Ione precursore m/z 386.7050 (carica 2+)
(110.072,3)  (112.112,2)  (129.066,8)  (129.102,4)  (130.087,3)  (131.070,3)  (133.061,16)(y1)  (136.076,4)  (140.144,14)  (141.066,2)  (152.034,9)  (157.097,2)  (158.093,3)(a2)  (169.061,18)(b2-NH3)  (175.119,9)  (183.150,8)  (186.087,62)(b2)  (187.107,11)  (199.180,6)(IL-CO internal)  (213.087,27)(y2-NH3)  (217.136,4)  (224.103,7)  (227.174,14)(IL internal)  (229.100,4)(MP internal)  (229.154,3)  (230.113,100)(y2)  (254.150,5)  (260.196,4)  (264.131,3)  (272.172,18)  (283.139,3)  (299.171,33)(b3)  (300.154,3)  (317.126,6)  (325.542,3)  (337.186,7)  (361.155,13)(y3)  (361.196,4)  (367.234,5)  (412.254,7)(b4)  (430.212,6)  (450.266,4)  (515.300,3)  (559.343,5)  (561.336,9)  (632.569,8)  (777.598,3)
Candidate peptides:
- GQILMPN (0.95)
Modifications: none
Calculated monoisotopic mass: 771.3949 Da
Precursor mass error: +0.7 ppm
Backbone bonds with an ion: 5 of 6
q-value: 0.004
Measured neutral mass: 771.395 Da
Order not fixed by the main ion series: G1-Q2

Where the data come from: The sample comes from Homo sapiens. Conditions of this sample: material: nuclear extract; genotype: doxycycline-inducible 3xFlag-VCX3A; extract: anti-Flag immunoprecipitate. Digestion of the proteins employed trypsin. Fragmentation: HCD; instrument: Q Exactive HF.